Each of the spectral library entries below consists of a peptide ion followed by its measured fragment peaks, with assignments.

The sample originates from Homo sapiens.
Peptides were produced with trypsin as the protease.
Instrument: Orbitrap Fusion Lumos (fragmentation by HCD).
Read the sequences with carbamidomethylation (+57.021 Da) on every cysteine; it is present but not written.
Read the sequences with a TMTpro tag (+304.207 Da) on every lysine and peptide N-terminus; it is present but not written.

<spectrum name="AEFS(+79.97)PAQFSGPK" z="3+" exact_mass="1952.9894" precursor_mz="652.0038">
<mz_array>120.080 178.398 230.170 231.112 248.138 274.689 297.155 303.200 361.195 376.251 395.724 409.721 418.297 431.243 445.240 451.319 453.753 475.274 505.293 509.269 531.382 548.372 582.802 605.393 692.425 721.382 772.451 818.433 839.493 885.534 889.471 959.453 987.447 1017.529 1115.502 1141.693 1142.688 1145.698 1146.703 1147.706</mz_array>
<intensity_array>20 34 13 7 7 47 15 15 16 15 100 64 12 8 44 40 61 10 27 75 9 70 9 78 86 85 11 14 48 12 43 8 29 20 8 17 19 11 11 18</intensity_array>
<label>"immonium F" "" "" "" "" "y2(2+)" "internal PAQ" "y3(2+)" "" "b1" "" "" "" "" "" "y1" "" "y6-18(2+)" "b2" "" "" "y2" "" "y3" "y4" "b4-98" "" "b5-98" "y5" "" "b6-98" "a6" "b6" "b7-98" "b7" "" "" "" "" ""</label>
</spectrum>
Chance of being right: 0.99

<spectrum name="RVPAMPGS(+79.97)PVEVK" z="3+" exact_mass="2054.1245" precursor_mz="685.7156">
<mz_array>169.133 178.393 178.400 230.169 272.171 305.214 338.719 388.287 416.263 418.299 430.260 442.273 451.320 472.789 489.335 541.808 546.356 550.388 550.813 590.335 636.892 639.869 652.721 653.056 657.461 659.060 661.102 664.359 676.431 679.430 704.390 831.518 842.487 859.513 875.550 898.513 901.018 1069.343 1082.609 1098.645</mz_array>
<intensity_array>4 4 13 6 11 8 4 5 5 7 10 7 30 6 7 44 4 10 4 6 4 5 4 100 7 15 4 4 9 10 9 5 4 12 18 12 12 4 5 5</intensity_array>
<label>"" "" "" "" "" "tag ion" "" "" "" "" "b5(2+)" "" "y1" "y6-98(2+)" "" "b8-98(2+)" "" "y2" "" "b9-98(2+)" "" "b10-98(2+)" "" "precursor-98(3+)" "" "" "" "" "" "y3" "b11-98(2+)" "a5" "b5-17" "b5" "y5" "" "" "" "b8-98" "y8-98"</label>
</spectrum>
Chance of being right: 0.99

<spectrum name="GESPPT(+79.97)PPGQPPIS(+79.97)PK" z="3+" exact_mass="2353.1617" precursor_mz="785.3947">
<mz_array>178.399 278.149 352.197 377.217 380.192 414.268 451.319 462.294 462.758 462.795 463.229 471.800 476.756 491.278 511.282 511.783 548.372 553.793 560.299 562.306 578.310 603.824 613.362 617.393 617.822 652.387 657.336 701.375 730.477 736.395 755.310 827.529 854.449 855.451 924.582 1022.558 1123.604 1206.716 1234.636 1332.613</mz_array>
<intensity_array>8 6 8 19 22 10 9 5 17 80 7 9 22 12 6 100 45 9 10 15 45 7 6 13 37 18 11 7 5 12 6 17 5 77 48 19 8 5 27 8</intensity_array>
<label>"" "" "" "" "internal PPGQ" "y5-98(2+)" "y1" "" "" "y6-98(2+)" "" "" "" "b2" "" "y6(2+)" "y2" "" "b3-18" "" "b3" "" "" "y3-98" "" "y10-98(2+)" "" "y10(2+)" "y4-98" "" "" "y5-98" "" "b6-98" "y6-98" "y6" "" "y9-98" "b10-98" "b10"</label>
</spectrum>
Chance of being right: 0.98

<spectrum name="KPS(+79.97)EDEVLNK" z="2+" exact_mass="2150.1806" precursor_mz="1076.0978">
<mz_array>175.118 178.393 178.400 230.169 305.214 388.287 418.298 451.319 489.335 521.082 523.080 565.362 676.361 678.446 709.520 736.514 737.516 906.557 977.910 985.993 994.998 1004.002 1017.982 1018.035 1018.105 1018.525 1027.036 1027.109 1036.042 1036.115 1043.986 1067.017 1147.658 1247.641 1316.701 1414.678 1892.073 1893.070 1896.080 1897.085</mz_array>
<intensity_array>4 4 12 6 8 6 5 9 3 46 6 6 4 6 5 3 40 5 4 11 26 5 4 8 5 11 72 100 13 15 3 4 5 4 26 4 5 7 4 6</intensity_array>
<label>"" "" "" "" "tag ion" "" "" "y1" "" "" "" "y2" "" "y3" "a1" "" "b1" "y5" "" "" "" "" "" "" "" "" "" "precursor-98(2+)" "" "" "" "" "b5-98" "" "y9-98" "y9" "" "" "" ""</label>
</spectrum>
Chance of being right: 0.99